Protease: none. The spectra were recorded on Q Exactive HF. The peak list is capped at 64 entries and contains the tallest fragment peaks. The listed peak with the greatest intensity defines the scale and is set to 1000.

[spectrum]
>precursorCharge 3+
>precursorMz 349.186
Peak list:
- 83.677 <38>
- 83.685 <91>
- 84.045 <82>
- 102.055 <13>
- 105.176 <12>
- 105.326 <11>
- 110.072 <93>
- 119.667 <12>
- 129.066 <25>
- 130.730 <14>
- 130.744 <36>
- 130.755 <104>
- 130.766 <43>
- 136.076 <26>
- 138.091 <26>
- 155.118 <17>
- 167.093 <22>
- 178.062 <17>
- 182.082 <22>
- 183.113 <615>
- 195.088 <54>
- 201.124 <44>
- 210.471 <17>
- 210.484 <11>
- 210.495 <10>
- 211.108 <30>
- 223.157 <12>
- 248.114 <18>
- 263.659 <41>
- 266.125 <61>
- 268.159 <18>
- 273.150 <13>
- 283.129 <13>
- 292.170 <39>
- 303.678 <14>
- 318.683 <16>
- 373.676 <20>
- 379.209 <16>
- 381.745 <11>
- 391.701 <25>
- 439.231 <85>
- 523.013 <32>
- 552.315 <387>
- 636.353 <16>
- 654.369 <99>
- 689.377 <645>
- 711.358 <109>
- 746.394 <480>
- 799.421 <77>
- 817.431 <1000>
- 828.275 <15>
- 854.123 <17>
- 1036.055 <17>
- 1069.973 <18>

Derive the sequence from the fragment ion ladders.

Precursor record: m/z 349.186 | charge 3+ | neutral mass 1044.536 Da.

With water plus a proton (19.018) as the starting point, the y ladder from the C-terminus reads:
y1 182.082: +163.064 = Y
y2 283.129: +101.047 = T
y3 439.231: +156.102 = R
y4 552.315: +113.084 = L/I
y5 689.377: +137.062 = H
y6 746.394: +57.017 = G
y7 817.431: +71.037 = A
Intact peptide (MH+) less the final y ion: 228.11 = a gap consistent with D + L/I, or E + V, or M + P

These singly charged ions give only part of the sequence: [228.11]AGHLRTY. Each L may be isoleucine.

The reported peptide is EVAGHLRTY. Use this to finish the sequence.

EV accounts for the 228.11 gap (calc. 228.111).
Total: 1044.535 Da calculated, 1044.536 Da from the precursor.

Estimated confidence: confident
Interpreted peaks:
84.045: imm E-H2O
102.055: a1
110.072: imm H
129.066: int AG
136.076: imm Y
167.093: int GH-CO
182.082: y1
195.088: int GH
201.124: a2
211.108: b2-H2O
266.125: int AGH
273.150: y7+++
283.129: y2
379.209: int AGHL
439.231: y3
552.315: y4
689.377: y5
746.394: y6
799.421: y7-H2O
817.431: y7